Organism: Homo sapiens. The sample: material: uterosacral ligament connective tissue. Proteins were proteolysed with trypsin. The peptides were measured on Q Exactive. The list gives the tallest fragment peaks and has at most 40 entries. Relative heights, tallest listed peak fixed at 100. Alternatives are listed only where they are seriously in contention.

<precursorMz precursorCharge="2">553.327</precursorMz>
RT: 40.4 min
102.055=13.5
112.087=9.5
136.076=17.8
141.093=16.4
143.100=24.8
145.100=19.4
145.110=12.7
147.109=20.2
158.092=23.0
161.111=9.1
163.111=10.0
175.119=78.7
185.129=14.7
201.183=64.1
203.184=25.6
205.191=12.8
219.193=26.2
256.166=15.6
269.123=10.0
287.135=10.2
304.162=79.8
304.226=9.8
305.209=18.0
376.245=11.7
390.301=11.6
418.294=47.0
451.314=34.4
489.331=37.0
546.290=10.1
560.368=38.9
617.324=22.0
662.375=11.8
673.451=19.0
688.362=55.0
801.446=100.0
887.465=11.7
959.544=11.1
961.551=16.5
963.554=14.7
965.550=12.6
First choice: [iTRAQ8plex]-LAALEER (confidence 99%)
Modified residues: an iTRAQ 8-plex tag on the N-terminus; Formula: C41[13C]7H84N13[15N]O15; Intensity explained: 48%; Protein: Olfactomedin-like protein 3 (OLFML3, Q9NRN5); Position in protein: 34-40; Protein's organism: Homo sapiens; Residues whose order the peaks leave open: none
Interpreted peaks: 175.12 (y1 +R) | 304.16 (y2 +E) | 546.29 (y4 +LE) | 617.32 (y5 +A) | 688.36 (y6 +A) | 418.29 (b1 +[iTRAQ8plex]-L) | 489.33 (b2 +A) | 560.37 (b3 +A) | 673.45 (b4 +L) | 158.09 (y1-NH3) | 287.14 (y2-NH3) | 390.30 (a1) | 185.13 (int(AL)) | 256.17 (int(AAL)) | 102.06 (imm. E) | 112.09 (imm. R-NH3)